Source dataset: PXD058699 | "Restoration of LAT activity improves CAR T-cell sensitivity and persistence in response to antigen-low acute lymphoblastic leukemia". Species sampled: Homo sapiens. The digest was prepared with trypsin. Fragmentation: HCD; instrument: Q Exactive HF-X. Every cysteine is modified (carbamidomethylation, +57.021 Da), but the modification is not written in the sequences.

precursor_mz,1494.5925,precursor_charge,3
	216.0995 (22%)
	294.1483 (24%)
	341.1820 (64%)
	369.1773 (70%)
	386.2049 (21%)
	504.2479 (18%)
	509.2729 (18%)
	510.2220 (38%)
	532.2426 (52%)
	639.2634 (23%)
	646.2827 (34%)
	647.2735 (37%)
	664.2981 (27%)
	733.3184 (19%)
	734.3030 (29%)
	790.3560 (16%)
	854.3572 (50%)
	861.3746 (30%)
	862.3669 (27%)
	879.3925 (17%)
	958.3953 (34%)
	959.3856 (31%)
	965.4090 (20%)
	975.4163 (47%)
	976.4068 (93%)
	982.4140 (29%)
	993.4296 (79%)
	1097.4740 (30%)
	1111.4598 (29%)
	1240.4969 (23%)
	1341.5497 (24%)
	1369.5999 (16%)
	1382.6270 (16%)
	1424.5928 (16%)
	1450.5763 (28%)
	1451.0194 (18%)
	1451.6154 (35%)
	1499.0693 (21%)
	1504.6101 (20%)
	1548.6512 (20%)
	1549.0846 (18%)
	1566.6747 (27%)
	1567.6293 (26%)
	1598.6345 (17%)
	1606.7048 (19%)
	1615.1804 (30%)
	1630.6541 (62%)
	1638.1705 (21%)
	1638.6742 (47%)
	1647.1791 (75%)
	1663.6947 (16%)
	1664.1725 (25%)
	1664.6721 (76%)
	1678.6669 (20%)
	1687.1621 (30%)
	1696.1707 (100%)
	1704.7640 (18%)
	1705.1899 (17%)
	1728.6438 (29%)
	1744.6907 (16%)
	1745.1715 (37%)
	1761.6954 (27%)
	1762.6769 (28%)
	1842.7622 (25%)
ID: QSGLYDSQNPPTVNNCAQDRES[Phospho]PDGS[Phospho]YTEEQSQESEM[Oxidation]K - good
Modified residues: phosphorylation on S22, phosphorylation on S26 and oxidation on M37
Calculated mass: 4480.7258 Da
Matched intensity: 57%
Backbone bonds with an ion: 15 of 37
Protein match: Formin-binding protein 1 (FNBP1, Q96RU3)
Organism: Homo sapiens
Residues the ladder does not order: Q1-S2, G3-L4, Y5-D6, S7-Q8, P10-D24, G25-S26, S32-Q33, S35-E36, M37-K38
Identified fragments:
  294.1483 y2
  510.2220 y4
  639.2634 y5
  854.3572 y7
  982.4140 y8
  1111.4598 y9
  1240.4969 y10
  1341.5497 y11
  1504.6101 y12
  1728.6438 y14
  1745.1715 y29(2+)
  216.0995 b2
  386.2049 b4
  664.2981 b6
  879.3925 b8
  993.4296 b9
  790.3560 y7-CH4SO
  1630.6541 y14-H3PO4
  1842.7622 y16-H3PO4
  1499.0693 y25-H3PO4(2+)
  1696.1707 y29-H3PO4(2+)
  369.1773 b4-NH3
  532.2426 b5-NH3
  646.2827 b6-H2O
  647.2735 b6-NH3
  733.3184 b7-H2O
  734.3030 b7-NH3
  861.3746 b8-H2O
  862.3669 b8-NH3
  975.4163 b9-H2O
  976.4068 b9-NH3
  509.2729 internal PPTVN